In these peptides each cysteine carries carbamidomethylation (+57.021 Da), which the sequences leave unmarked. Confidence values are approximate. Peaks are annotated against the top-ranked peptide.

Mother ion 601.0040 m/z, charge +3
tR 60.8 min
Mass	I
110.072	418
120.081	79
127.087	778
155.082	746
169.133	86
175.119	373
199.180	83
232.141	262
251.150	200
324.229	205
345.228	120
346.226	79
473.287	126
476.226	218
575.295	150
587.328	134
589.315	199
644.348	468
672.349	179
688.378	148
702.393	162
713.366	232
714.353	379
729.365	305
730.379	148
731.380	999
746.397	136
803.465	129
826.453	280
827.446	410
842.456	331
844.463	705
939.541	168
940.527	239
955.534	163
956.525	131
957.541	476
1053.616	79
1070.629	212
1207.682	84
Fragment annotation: Imm-H (110.072), y1 (175.119), y2 (232.141), internal HL (251.150), y3 (345.228), y4 (473.287), y5 (587.328), y6 (644.348), b6-H2O (713.366), b6-NH3 (714.353), b6 (731.380), b7-H2O (826.453), b7-NH3 (827.446), b7 (844.463), b8-H2O (939.541), b8-NH3 (940.527), b8 (957.541), b9-NH3 (1053.616), b9 (1070.629), y11 (1207.682)
Shortlist:
1. [Acetyl]-PVNLQHLILSGNQLGR 90%
Mass error: -5.8 ppm
Explained intensity: 59%
Protein match: Leucine-rich repeat and fibronectin type-III domain-containing protein 4 (LRFN4, Q6PJG9)
Organism: Homo sapiens
Observed mass: 1799.990 Da
Order not shown by the fragments: P1-Q5

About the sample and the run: The sample analysed here came from Homo sapiens. Fragmentation type: HCD.